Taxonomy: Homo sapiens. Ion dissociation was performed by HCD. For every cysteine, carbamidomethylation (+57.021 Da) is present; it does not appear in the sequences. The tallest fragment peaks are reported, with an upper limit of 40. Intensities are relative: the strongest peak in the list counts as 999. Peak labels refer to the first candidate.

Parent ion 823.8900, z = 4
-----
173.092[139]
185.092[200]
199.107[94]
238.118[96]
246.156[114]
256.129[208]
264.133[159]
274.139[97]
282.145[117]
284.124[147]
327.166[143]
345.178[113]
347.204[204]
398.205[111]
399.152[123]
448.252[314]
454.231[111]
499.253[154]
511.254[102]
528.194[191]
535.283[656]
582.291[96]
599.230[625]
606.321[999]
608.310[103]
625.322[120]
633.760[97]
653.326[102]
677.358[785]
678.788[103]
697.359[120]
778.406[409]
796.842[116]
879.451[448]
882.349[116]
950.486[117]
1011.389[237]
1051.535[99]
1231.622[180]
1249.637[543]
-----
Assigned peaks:
- y2, 246.16
- y3, 347.20
- y4, 448.25
- y5, 535.28
- y6, 606.32
- y7, 677.36
- y8, 778.41
- y9, 879.45
- y10, 950.49
- y11, 1051.54
- y13, 1249.64
- y13^2+, 625.32
- b3, 284.12
- b4, 399.15
- b5, 528.19
- b6, 599.23
- b9, 882.35
- b10, 1011.39
- y13-H2O, 1231.62
- a3, 256.13
- internal TA, 173.09
- internal PT, 199.11
- internal TTA, 274.14
- internal TTAA, 345.18
Interpretation: PADDEAPDAETTAAATTATTAAPTTATTAASTTAR
Confidence: confident, 99%
Could also be: n/a
Modifications: none
Chemical formula: C133H218N38O59
Monoisotopic mass: 3291.5226 Da
Explained intensity: 79%
Protein: Mucin-like protein 1 (MUCL1, Q96DR8)
Position in protein: 36-70
Taxon: Homo sapiens